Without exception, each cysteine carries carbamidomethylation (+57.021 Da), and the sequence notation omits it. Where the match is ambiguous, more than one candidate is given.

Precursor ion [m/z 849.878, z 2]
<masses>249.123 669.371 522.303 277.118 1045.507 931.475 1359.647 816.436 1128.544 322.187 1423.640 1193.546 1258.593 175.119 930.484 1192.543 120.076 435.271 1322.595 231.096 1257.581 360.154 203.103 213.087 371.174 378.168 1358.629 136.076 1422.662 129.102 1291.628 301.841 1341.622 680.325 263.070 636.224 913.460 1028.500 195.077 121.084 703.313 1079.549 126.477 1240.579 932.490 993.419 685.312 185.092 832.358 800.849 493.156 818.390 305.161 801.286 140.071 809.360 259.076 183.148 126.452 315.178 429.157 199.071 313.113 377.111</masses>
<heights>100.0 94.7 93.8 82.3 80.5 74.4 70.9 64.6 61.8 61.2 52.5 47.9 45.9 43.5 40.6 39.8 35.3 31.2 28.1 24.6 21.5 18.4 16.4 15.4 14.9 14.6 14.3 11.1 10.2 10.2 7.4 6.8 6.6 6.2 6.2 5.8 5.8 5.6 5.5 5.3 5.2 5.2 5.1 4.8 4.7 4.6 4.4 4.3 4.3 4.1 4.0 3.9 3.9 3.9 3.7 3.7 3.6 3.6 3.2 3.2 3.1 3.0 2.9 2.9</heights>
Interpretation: FETEM[Oxidation]DNFFSLFR
ID confidence: near certain
PTMs: oxidation on M5; Protein: UTP--glucose-1-phosphate uridylyltransferase (SMACR_04810, A0A8S8ZWD4); Protein positions: 69-81; Measured neutral mass: 1697.741 Da; Termini: one end was not made by the enzyme; Order taken from the database: F1-E2
Ions assigned:
175.119	y1+
203.103	internal ET-CO
213.087	internal ET-H2O
231.096	internal ET
249.123	a2+
263.070	internal M[Oxidation]D
277.118	b2+
305.161	y2-NH3+
322.187	y2+
360.154	b3-H2O+
377.111	internal M[Oxidation]DN
378.168	b3+
435.271	y3+
493.156	internal TEM[Oxidation]D
522.303	y4+
669.371	y5+
703.313	y11-NH3++
816.436	y6+
913.460	y7-NH3+
930.484	y7+
1045.507	y8+
1128.544	y9-CH4SO+
1192.543	y9+
1193.546	y9+ iso1
1257.581	y10-CH4SO+
1358.629	y11-CH4SO+

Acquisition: Sample organism: Sordaria macrospora. Recorded for this sample: strain: R19027 (wild type); genotype: wild type; genome: PRJNA391581; material: mycelium; time: 7 days; medium: BMM liquid medium; method: trypsin digestion, pH 8. Digestion enzyme: trypsin.